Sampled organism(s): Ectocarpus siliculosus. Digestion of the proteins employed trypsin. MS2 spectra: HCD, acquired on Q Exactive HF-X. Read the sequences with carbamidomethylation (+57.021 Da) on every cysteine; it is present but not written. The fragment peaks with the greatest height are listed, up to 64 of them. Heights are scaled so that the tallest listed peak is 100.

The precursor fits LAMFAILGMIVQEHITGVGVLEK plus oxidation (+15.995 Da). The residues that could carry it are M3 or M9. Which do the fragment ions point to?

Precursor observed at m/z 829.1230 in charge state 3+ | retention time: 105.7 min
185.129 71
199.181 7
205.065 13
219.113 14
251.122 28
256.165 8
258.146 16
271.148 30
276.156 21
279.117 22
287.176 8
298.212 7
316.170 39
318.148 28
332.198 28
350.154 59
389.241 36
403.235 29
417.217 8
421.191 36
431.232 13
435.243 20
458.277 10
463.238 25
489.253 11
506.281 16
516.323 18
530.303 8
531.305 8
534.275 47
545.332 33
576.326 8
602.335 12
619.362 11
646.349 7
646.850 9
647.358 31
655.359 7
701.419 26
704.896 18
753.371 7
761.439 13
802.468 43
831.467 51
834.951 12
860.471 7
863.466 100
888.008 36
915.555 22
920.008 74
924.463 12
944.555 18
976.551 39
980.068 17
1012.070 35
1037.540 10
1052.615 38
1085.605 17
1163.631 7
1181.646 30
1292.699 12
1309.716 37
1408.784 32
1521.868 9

It is M9, and not M3, that fits b5 at 534.275, y16^2 at 863.466 and y17^2 at 920.008. The modified residue is M9: LAMFAILGM[Oxidation]IVQEHITGVGVLEK.

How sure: very strong, 99%
Fragment ions: 276.156: y2 | 389.241: y3 | 545.332: y5 | 701.419: y7 | 802.468: y8 | 915.555: y9 | 458.277: y9^2 | 1052.615: y10 | 1181.646: y11 | 1309.716: y12 | 655.359: y12^2 | 1408.784: y13 | 704.896: y13^2 | 1521.868: y14 | 761.439: y14^2 | 834.951: y15^2 | 863.466: y16^2 | 920.008: y17^2 | 976.551: y18^2 | 1012.070: y19^2 | 1085.605: y20^2 | 185.129: b2 | 316.170: b3 | 463.238: b4 | 534.275: b5 | 647.358: b6 | 258.146: y2-H2O | 1292.699: y12-NH3 | 646.349: y12-H2O^2 | 646.850: y12-NH3^2 | 831.467: y16-CH4SO^2 | 888.008: y17-CH4SO^2 | 944.555: y18-CH4SO^2 | 980.068: y19-CH4SO^2 | 435.243: a4 | 506.281: a5 | 619.362: a6 | 205.065: int(GM[Oxidation]) | 219.113: int(FA) | 251.122: int(MF-CO) | 256.165: int(VGV) | 279.117: int(MF) | 298.212: int(AIL) | 318.148: int(LGM[Oxidation]) | 332.198: int(FAI) | 350.154: int(AMF) | 417.217: int(GM[Oxidation]IV) | 421.191: int(AMFA) | 431.232: int(ILGM[Oxidation])